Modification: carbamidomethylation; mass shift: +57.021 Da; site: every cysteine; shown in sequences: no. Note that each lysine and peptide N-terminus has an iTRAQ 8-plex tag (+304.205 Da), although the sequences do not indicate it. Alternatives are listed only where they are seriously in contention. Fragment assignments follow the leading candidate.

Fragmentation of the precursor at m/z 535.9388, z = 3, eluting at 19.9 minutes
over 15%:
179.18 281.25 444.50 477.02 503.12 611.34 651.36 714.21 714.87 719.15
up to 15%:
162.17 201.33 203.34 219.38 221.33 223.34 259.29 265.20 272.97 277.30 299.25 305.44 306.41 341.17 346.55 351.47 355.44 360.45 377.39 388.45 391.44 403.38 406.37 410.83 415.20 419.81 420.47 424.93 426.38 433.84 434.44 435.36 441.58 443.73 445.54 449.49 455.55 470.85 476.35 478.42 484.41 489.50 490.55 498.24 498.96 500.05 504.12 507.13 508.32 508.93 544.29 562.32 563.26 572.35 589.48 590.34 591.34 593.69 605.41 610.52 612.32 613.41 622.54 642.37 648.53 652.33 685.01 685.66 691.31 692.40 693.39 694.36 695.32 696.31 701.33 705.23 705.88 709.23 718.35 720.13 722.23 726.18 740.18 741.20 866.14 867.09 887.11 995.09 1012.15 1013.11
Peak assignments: 179.18 -> y1, 433.84 -> b5 2+, 444.50 -> y4 2+, 477.02 -> b2, 498.24 -> b6 2+, 508.93 -> y5 2+, 562.32 -> a3, 572.35 -> b3-H2O, 590.34 -> b3, 591.34 -> b3 13C, 611.34 -> y2, 612.32 -> y2 13C, 714.21 -> b7 2+, 719.15 -> b4, 720.13 -> b4 13C, 740.18 -> y3, 741.20 -> y3 13C
Candidates:
1. DGLEM(ox)EKC | 0.99
Molecular formula: C52[13C]14H112N16[15N]2O23S2 | Monoisotopic mass: 1604.8000 Da | Mass error: -3.3 ppm | Explained intensity: 41% | Bond coverage: 6 of 7 | Order taken from the database: D1-G2

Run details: Sample origin: Rattus rattus. Sample details: material: INS-1E insulinoma cells; strain: INS-1E. The protein sample was treated with trypsin for digestion. The fragmentation method was CID, and the measurements were made on LTQ Orbitrap Velos. MS2 resolution: low (0.5 m/z tolerance).